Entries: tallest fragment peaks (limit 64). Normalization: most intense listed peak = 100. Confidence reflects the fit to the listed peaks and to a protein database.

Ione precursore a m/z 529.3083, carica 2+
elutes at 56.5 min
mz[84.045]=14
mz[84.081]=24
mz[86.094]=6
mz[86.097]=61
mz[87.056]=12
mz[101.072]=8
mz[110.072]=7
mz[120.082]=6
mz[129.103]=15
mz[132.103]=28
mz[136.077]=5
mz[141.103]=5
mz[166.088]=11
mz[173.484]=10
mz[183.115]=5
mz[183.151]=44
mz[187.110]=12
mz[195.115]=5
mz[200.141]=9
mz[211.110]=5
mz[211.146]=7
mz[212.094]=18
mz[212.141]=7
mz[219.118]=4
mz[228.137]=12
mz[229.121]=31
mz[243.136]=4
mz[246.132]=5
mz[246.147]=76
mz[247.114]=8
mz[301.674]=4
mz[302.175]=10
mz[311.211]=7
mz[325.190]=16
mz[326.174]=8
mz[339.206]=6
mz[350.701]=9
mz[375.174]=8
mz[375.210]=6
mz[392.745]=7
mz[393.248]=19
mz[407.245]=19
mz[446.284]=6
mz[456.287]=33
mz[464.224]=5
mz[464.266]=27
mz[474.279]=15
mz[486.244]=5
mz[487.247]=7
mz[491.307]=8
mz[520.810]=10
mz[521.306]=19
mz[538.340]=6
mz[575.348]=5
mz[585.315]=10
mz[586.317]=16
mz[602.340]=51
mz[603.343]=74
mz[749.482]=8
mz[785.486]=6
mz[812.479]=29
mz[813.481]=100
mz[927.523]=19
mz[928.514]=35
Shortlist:
  KVM[Oxidation]VQPINL (high)
PTMs: oxidation on M3
Share of listed intensity explained: 44%
Precursor neutral mass: 1056.602 Da
Peak annotations:
| m/z | ion |
|---|---|
| 132.103 | y1 +L |
| 246.147 | y2 +N |
| 456.287 | y4 +PI |
| 375.210 | b3 +KVM[Oxidation] |
| 474.279 | b4 +V |
| 602.340 | b5 +Q |
| 301.674 | b5++ |
| 812.479 | b7 +PI |
| 228.137 | y2-H2O |
| 229.121 | y2-NH3 |
| 211.146 | b2-NH3 |
| 311.211 | b3-CH4SO |
| 538.340 | b5-CH4SO |
| 585.315 | b5-NH3 |
| 446.284 | a4 |
| 325.190 | int(VQP) |
| 339.206 | int(QPI) |
| 375.174 | int(M[Oxidation]VQ) |
| 84.045 | immonium Q-NH3 |
| 84.081 | immonium K-NH3 |
| 86.097 | immonium L/I |
| 87.056 | immonium N |
| 101.072 | immonium Q |

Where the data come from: This sample is of Homo sapiens origin. Protease: none. Spectra from Orbitrap Fusion, fragmentation method HCD.